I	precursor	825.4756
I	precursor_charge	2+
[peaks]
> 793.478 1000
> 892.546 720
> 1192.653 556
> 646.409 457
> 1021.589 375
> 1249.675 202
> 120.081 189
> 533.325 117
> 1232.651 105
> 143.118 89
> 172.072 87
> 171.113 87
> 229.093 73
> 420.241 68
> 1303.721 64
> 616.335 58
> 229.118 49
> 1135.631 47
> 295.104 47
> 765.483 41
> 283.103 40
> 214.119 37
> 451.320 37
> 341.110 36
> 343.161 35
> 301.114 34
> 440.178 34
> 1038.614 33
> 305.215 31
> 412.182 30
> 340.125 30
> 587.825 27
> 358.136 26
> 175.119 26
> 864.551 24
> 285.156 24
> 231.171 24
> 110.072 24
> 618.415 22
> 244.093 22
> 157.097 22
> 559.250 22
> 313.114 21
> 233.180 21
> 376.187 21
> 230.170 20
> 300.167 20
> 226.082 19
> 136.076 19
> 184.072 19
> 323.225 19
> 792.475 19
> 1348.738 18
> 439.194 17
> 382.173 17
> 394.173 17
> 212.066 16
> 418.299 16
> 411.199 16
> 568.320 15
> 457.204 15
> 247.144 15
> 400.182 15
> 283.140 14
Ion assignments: 231.171 -> y2 | 420.241 -> b1 | 533.325 -> b2 | 646.409 -> b3 | 793.478 -> b4 | 892.546 -> b5 | 1021.589 -> b6 | 1135.631 -> b7 | 1192.653 -> b8 | 1249.675 -> b9 | 1348.738 -> b10 | 1232.651 -> b9-NH3 | 618.415 -> a3 | 765.483 -> a4 | 864.551 -> a5 | 143.118 -> int VA-CO | 157.097 -> int GV | 171.113 -> int VA | 172.072 -> int NG | 214.119 -> int GGV | 226.082 -> int EN-H2O | 229.093 -> int NGG | 229.118 -> int VE | 244.093 -> int EN | 247.144 -> int FV | 283.103 -> int ENG-H2O | 285.156 -> int GGVA | 301.114 -> int ENG | 343.161 -> int VEN | 358.136 -> int ENGG | 376.187 -> int FVE | 400.182 -> int VENG | 120.081 -> imm(F) | 305.215 -> intact tag
Peptide call: (tmtpro)-DLLFVENGGVAVL
Posterior probability: 99%
Mods: a TMTpro tag on the N-terminus
Calculated monoisotopic mass: 1648.9361 Da
Explained intensity: 86%
Cleavages seen: 11 of 12
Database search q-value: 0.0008
Protein: Apoptosis-inducing factor 1, mitochondrial (AIFM1, A0A9F2WLA6)
Protein's organism: Python bivittatus
Neutral mass: 1648.937 Da
Cleavage: one end was not made by the enzyme
Order not fixed by the main ion series: V12-L13

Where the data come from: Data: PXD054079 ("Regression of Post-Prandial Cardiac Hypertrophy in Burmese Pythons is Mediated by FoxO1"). The sample comes from Python bivittatus. Sample details: material: heart ventricle tissue; mixed: pooled feeding timepoints (TMT multiplex). The proteins underwent trypsin digestion. Recorded on Q Exactive HF-X. Processing: isotope clusters collapsed and converted to charge 1; other peaks left as measured.